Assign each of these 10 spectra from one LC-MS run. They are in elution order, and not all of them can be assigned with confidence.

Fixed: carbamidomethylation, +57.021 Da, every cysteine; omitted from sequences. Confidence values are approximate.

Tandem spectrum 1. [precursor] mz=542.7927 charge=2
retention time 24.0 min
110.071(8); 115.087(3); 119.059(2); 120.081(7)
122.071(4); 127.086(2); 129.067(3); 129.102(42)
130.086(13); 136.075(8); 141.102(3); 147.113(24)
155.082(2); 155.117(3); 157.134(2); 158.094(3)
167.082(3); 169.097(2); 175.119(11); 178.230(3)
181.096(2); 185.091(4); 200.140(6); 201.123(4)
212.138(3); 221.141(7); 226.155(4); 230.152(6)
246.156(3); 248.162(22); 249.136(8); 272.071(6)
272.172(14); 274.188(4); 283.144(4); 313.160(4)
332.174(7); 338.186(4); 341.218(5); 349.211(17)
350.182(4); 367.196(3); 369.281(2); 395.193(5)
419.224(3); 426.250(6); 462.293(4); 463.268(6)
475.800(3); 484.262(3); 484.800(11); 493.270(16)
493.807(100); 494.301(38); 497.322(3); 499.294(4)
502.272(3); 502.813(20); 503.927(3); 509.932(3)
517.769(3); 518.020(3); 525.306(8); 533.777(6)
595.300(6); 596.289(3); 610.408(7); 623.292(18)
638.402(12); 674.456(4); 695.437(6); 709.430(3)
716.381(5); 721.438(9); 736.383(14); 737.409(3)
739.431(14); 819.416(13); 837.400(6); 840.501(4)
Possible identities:
1. RSS[Phospho]LVITTK [low]
2. RS[Phospho]SLVITTK [low]
These differ only in where the modification sits.
Precursor neutral mass: 1083.571 Da
Ion assignments (top candidate): 129.102 y1-18 | 130.086 y1-17 | 147.113 y1 | 230.152 y2-18 | 248.162 y2 | 313.160 b3-98 | 349.211 y3 | 419.224 b7^2 | 426.250 b4-98 | 462.293 y4 | 493.807 precursor-98^2 | 525.306 b5-98 | 533.777 precursor-18^2 | 595.300 a5 | 623.292 b5 | 638.402 b6-98 | 674.456 y6 | 736.383 b6 | 739.431 b7-98 | 819.416 b7-18 | 840.501 b8-98

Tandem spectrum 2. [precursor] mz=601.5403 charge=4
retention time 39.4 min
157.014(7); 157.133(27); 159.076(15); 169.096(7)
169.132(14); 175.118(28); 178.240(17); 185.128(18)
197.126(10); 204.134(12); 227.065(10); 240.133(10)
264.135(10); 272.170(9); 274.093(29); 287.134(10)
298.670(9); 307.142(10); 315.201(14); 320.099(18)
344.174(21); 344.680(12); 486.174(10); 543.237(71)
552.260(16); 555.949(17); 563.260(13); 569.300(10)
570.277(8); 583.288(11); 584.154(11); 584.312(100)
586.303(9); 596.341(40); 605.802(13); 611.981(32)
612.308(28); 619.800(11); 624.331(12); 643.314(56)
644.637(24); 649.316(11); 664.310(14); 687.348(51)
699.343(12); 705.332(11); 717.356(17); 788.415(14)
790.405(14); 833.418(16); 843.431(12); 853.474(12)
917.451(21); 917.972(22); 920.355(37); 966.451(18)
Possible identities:
1. LATGEPAS[Phospho]PHDSLGHSGLPPSPAK [medium]
2. LATGEPASPHDS[Phospho]LGHSGLPPSPAK [very low]
These differ only in where the modification sits.
Species: Mus musculus
Precursor neutral mass: 2402.132 Da
Ion assignments (top candidate): 157.133 a2 | 185.128 b2 | 298.670 y6^2 | 315.201 y3 | 596.341 y6 | 624.331 y13^2 | 644.637 y19^3 | 833.418 y17-98^2 | 853.474 y9 | 917.451 y19-98^2 | 966.451 y19^2

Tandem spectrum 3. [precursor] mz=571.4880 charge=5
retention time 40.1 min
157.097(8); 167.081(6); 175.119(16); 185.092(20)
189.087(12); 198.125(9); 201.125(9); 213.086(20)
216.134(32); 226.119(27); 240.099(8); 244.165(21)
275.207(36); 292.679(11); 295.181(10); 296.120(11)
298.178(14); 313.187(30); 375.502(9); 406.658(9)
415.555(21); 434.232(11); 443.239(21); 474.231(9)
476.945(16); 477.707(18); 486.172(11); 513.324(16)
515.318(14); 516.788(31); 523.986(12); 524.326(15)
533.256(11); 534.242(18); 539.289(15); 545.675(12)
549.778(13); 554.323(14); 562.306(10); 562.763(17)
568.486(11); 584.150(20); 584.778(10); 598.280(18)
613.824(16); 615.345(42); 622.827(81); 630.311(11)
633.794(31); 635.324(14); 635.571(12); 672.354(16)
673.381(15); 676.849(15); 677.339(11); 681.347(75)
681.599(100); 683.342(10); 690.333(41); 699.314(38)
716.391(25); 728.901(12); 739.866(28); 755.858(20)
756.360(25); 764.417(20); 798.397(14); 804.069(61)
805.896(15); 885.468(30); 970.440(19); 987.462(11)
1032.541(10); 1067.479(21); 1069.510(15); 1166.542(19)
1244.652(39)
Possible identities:
1. MPSKPGEDFEHAALVPDTSKTPQDKK [fairly high]
Intensity explained: 34%
Species: Mus musculus
Precursor neutral mass: 2852.404 Da
Ion assignments: 275.207 y2 | 313.187 internal PSK | 415.555 y11^3 | 516.788 y9^2 | 613.824 y11-18^2 | 615.345 y5 | 622.827 y11^2 | 630.311 internal PDTSKT | 672.354 y12^2 | 699.314 b13^2 | 716.391 y6 | 728.901 y13^2 | 755.858 b14^2 | 756.360 b14^2 M+1 | 764.417 y14^2 | 804.069 y22^3 | 1069.510 b20^2 | 1244.652 y11

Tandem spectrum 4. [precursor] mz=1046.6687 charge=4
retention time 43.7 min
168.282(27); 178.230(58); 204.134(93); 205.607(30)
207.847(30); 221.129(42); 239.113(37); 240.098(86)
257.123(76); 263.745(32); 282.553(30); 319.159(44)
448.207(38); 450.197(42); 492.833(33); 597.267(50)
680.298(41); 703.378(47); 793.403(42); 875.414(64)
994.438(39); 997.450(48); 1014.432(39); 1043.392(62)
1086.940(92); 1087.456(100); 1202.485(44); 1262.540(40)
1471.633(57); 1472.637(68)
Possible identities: unidentified
Precursor neutral mass: 4182.646 Da

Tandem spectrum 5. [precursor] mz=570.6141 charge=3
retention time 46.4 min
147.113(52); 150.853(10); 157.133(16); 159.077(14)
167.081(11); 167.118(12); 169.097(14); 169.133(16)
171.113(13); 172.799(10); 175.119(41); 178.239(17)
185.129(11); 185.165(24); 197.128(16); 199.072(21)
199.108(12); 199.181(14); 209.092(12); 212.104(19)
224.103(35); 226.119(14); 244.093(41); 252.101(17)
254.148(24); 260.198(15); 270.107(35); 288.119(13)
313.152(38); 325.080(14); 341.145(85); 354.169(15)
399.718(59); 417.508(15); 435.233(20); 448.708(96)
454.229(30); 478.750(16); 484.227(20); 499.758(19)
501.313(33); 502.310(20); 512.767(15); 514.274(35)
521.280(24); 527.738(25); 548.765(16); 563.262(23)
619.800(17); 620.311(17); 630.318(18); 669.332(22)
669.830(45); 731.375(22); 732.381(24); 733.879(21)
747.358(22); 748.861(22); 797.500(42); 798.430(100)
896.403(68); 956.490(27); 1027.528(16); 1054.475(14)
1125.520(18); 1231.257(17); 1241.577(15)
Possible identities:
1. ESAALLASAPMS[Phospho]PTKR [high]
Intensity explained: 52%
Species: Mus musculus
Precursor neutral mass: 1708.820 Da
Ion assignments: 157.133 internal AL-28 | 159.077 internal SA | 169.097 internal AP | 171.113 internal PT-28 | 175.119 y1 | 185.129 internal AL | 199.072 b2-18 | 199.108 internal PT | 270.107 b3-18 | 288.119 b3 | 341.145 b4-18 | 399.718 y7-98^2 | 435.233 y8-98^2 | 448.708 y7^2 | 454.229 b5-18 | 478.750 y9-98^2 | 484.227 y8^2 | 501.313 y4 | 514.274 y10-98^2 | 527.738 y9^2 | 563.262 y10^2 | 619.800 y11^2 | 798.430 y7-98 | 896.403 y7 | 956.490 y9-98 | 1027.528 y10-98 | 1054.475 y9 | 1125.520 y10

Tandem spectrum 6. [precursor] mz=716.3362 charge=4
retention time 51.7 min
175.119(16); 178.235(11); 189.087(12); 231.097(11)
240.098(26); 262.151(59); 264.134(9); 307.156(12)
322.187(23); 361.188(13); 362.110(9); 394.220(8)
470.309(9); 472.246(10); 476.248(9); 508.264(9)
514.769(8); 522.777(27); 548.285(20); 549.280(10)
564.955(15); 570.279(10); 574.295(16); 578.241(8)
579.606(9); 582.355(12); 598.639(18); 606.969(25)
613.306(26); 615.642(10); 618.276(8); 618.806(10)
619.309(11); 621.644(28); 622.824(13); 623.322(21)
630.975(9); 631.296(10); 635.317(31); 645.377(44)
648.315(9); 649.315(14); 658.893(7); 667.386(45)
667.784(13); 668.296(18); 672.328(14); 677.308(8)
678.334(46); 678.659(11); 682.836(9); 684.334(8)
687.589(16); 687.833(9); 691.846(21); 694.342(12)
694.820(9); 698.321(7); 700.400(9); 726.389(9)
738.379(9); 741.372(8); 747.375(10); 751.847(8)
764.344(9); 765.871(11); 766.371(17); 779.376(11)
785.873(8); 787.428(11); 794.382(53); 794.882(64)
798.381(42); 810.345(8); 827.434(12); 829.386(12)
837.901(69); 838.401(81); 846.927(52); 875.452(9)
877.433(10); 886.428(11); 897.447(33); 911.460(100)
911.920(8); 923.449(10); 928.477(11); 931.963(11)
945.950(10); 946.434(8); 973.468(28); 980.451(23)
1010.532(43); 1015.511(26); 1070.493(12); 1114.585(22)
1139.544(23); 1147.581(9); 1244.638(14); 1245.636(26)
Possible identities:
1. KKNVTESS[Phospho]SFSGGDNPHVLYSPEFR [low]
2. KKNVTESSS[Phospho]FSGGDNPHVLYSPEFR [low]
These differ only in where the modification sits.
Species: Mus musculus
Precursor neutral mass: 2861.316 Da
Ion assignments (top candidate): 175.119 y1 | 322.187 y2 | 394.220 b7^2 | 470.309 b4 | 472.246 b9-98^2 | 548.285 y4 | 574.295 y9^2 | 618.276 b17^3 | 622.824 y10^2 | 635.317 y5 | 691.846 precursor-98^4 | 700.400 b6 | 765.871 y13^2 | 766.371 y13^2 M+1 | 785.873 y14-17^2 | 787.428 b7 | 794.382 y14^2 | 794.882 y14^2 M+1 | 798.381 y6 | 829.386 y15-17^2 | 837.901 y15^2 | 838.401 y15^2 M+1 | 911.460 y7 | 945.950 y17-18^2 | 946.434 y17-17^2 | 1010.532 y8 | 1147.581 y9 | 1244.638 y10

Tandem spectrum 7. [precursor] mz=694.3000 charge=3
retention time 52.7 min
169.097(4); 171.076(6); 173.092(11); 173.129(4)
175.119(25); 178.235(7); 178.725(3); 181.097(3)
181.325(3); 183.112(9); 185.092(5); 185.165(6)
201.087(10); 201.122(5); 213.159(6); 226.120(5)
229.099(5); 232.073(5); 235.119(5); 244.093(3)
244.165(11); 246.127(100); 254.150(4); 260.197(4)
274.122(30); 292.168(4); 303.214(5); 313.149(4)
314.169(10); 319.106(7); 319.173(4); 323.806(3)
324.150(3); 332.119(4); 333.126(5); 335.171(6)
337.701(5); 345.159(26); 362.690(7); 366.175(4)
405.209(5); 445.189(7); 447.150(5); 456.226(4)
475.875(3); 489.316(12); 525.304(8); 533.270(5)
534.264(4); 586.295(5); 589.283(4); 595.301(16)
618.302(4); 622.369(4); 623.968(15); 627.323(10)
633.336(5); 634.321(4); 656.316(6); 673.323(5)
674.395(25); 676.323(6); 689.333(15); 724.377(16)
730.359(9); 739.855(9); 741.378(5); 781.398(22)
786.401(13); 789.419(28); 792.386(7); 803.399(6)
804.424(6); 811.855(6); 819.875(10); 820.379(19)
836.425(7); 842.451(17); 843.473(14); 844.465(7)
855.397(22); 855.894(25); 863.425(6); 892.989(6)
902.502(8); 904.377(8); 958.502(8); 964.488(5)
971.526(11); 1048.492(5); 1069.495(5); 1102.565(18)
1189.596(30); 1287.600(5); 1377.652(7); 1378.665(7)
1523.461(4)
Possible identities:
1. CLACTGMSMS[Phospho]LDGQSVKR [fairly high]
Intensity explained: 51%
Species: Mus musculus
Precursor neutral mass: 2079.878 Da
Ion assignments: 175.119 y1 | 232.073 internal AC | 246.127 a2 | 274.122 b2 | 303.214 y2 | 319.106 internal CTG | 337.701 y6^2 | 345.159 b3 | 489.316 y4 | 595.301 y11-98^2 | 674.395 y6 | 689.333 y13-98^2 | 739.855 y14-98^2 | 789.419 y7 | 819.875 y15-98^2 | 820.379 y15-98^2 M+1 | 855.397 y16-98^2 | 855.894 y16-98^2 M+1 | 902.502 y8 | 904.377 y16^2 | 971.526 y9-98 | 1069.495 y9 | 1102.565 y10-98 | 1189.596 y11-98 | 1377.652 y13-98 | 1378.665 y13-98 M+1

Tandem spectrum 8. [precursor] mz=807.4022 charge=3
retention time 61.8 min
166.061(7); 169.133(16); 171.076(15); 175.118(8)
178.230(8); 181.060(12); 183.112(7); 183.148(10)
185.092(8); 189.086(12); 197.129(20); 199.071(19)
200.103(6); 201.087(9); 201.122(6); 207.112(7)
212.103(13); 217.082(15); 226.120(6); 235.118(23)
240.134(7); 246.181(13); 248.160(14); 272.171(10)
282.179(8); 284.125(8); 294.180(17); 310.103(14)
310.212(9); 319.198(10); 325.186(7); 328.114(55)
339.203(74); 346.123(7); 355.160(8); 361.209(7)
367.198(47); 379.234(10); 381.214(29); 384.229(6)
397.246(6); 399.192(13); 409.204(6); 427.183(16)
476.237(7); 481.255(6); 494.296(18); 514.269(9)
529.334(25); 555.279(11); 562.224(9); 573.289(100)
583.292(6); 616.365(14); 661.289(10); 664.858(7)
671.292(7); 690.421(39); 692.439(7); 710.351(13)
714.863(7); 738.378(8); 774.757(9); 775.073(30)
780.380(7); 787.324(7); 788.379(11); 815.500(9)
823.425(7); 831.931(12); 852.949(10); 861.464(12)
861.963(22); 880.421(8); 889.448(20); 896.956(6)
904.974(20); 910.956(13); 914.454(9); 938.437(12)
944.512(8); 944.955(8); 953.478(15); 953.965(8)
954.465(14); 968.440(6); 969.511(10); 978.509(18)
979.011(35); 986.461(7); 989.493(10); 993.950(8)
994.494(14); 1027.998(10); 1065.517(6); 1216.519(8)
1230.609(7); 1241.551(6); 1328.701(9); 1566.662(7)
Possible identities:
1. [Gln->pyro-Glu]-QVGVFSPARS[Phospho]PGTEEAKSPLATK [fairly high]
Intensity explained: 27%
Species: Mus musculus
Precursor neutral mass: 2419.185 Da
Ion assignments: 183.112 a2 | 240.134 a3 | 248.160 y2 | 319.198 y3 | 339.203 a4 | 367.198 b4 | 514.269 b5 | 529.334 y5 | 583.292 b6-18 | 616.365 y6 | 664.858 y13^2 | 815.500 y8 | 861.464 y17-98^2 | 861.963 y17-98^2 M+1 | 904.974 y18-98^2 | 944.955 y18-18^2 | 953.965 y18^2 | 954.465 y18^2 M+1 | 978.509 y19-98^2 | 979.011 y19-98^2 M+1 | 1328.701 y13

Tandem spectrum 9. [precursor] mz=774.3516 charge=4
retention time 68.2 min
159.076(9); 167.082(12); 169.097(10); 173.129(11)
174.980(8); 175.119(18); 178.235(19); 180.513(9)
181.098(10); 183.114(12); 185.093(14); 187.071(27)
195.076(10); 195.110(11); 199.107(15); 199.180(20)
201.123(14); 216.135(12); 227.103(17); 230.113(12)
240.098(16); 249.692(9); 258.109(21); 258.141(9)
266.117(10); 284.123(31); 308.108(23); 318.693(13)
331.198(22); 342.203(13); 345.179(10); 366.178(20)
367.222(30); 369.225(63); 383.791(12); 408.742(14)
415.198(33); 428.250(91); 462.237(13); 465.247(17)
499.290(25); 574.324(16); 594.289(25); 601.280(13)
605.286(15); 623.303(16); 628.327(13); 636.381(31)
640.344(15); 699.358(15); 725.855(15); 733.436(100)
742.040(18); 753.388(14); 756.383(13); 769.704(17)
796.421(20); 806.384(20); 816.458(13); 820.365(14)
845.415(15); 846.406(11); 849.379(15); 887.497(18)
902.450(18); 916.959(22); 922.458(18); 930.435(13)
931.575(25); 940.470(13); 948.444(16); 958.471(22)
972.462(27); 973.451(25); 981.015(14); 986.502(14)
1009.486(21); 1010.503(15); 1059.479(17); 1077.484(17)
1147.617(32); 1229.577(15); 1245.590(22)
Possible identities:
1. LIDLEDSADVGEQPGEVGYSGS[Phospho]PAEAPPSK [low]
2. LIDLEDSADVGEQPGEVGYS[Phospho]GSPAEAPPSK [very low]
These differ only in where the modification sits.
Species: Mus musculus
Precursor neutral mass: 3093.377 Da
Ion assignments (top candidate): 199.180 a2 | 216.135 y2-18 | 284.123 internal PGE | 331.198 y3 | 342.203 b3 | 428.250 y4 | 499.290 y5 | 628.327 y6 | 699.358 b6 | 796.421 y8 | 806.384 y17-98^2 | 922.458 y10-98 | 972.462 b9 | 1009.486 y11-98 | 1229.577 y13-98

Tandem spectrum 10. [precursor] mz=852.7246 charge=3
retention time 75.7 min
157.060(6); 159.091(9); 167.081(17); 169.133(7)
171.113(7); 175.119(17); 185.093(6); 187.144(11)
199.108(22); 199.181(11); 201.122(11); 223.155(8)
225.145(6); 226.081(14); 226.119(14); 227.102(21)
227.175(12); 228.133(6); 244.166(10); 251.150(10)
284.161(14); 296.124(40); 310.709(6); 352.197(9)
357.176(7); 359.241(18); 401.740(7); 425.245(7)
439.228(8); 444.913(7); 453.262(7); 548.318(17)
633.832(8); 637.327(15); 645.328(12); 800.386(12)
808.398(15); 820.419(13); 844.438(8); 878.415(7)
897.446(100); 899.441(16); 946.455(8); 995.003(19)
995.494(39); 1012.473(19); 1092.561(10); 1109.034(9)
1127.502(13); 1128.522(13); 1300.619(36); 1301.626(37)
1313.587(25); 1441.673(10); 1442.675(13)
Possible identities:
1. S[Phospho]SSPEPVTHLKWDDPYYDIAR [very low]
2. SSS[Phospho]PEPVTHLKWDDPYYDIAR [very low]
3. SS[Phospho]SPEPVTHLKWDDPYYDIAR [very low]
These differ only in where the modification sits.
Species: Mus musculus
Precursor neutral mass: 2555.152 Da
Ion assignments (top candidate): 157.060 b2-98 | 159.091 immonium W | 175.119 y1 | 352.197 internal THL | 359.241 y3 | 548.318 internal PVTHL | 637.327 y5 | 800.386 y6 | 897.446 y7 | 995.003 y16^2 | 1012.473 y8 | 1127.502 y9 | 1313.587 y10 | 1441.673 y11 | 1442.675 y11 M+1

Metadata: The origin of the sample is Mus musculus. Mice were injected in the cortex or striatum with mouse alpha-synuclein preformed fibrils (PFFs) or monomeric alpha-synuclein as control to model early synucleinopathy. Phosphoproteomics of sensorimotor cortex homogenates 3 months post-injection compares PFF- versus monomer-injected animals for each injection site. Recorded for this sample: strain: C57; material: sensorimotor cortex homogenate; treatment: alpha-synuclein preformed fibrils; time: 3 months post-injection; extract: phosphopeptide enrichment (PolyMAC). Proteolytic enzyme: trypsin. Fragmentation: HCD; instrument: Orbitrap Fusion Lumos.